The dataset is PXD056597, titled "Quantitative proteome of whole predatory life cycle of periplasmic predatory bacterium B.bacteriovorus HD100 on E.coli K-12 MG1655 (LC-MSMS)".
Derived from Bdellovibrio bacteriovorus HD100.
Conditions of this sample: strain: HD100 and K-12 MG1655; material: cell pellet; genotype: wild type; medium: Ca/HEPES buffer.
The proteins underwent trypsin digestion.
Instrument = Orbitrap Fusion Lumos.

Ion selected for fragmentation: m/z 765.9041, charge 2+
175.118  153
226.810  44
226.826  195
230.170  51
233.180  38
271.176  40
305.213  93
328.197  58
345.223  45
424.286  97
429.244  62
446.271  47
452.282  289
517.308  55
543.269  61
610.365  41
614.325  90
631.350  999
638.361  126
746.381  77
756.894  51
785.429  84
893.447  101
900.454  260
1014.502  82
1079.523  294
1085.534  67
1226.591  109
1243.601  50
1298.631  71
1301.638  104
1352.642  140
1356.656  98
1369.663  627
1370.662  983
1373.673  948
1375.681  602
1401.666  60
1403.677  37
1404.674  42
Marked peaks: 631.35 is y6 | 1079.52 is y9 | 452.28 is b1 | 900.45 is b4 | 175.12 is y1 | 638.36 is b2 | 893.45 is y8 | 424.29 is a1 | 305.21 is whole tag | 614.33 is y6-NH3 | 785.43 is b3 | 1014.50 is b5 | 746.38 is y7 | 1085.53 is b6 | 429.24 is y4-NH3 | 328.20 is y3-NH3 | 517.31 is y5 | 756.89 is parent-H2O 2+ | 1243.60 is b8 | 446.27 is y4 | 345.22 is y3 | 610.37 is a2 | 271.18 is y2-NH3
ID: [+304.2071]-FWFDNATGLR, probability 0.99
PTMs: a TMTpro tag on the N-terminus
Formula: C66[13C]7H104N16[15N]2O18
Calculated monoisotopic mass: 1529.7952 Da
Precursor error: -1.0 ppm
Share of listed intensity explained: 44%
Bond coverage: 9 of 9
Order not fixed by the main ion series: none